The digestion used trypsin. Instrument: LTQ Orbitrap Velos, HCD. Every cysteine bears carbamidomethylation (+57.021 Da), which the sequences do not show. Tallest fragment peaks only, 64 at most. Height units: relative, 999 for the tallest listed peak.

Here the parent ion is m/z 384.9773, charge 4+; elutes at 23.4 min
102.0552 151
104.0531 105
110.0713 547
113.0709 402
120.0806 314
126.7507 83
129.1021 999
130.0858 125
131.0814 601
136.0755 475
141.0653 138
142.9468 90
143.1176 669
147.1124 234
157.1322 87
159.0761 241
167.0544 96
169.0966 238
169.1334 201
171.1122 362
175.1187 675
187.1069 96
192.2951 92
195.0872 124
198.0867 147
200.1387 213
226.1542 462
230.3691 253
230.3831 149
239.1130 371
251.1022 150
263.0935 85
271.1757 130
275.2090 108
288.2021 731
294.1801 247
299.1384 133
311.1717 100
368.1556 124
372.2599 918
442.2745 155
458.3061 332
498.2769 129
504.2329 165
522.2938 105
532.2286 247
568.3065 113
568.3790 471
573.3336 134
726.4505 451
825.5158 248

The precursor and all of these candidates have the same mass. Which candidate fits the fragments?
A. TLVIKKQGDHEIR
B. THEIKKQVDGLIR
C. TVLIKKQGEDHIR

Which one? B, THEIKKQVDGLIR. The b and y ion matches total 2 for A, 6 for B and 2 for C.

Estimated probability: 0.99
Assigned peaks:
102.0552 imm. E
110.0713 imm. H
175.1187 y1
239.1130 b2
271.1757 y2-NH3
288.2021 y2
368.1556 b3
458.3061 y4
573.3336 y5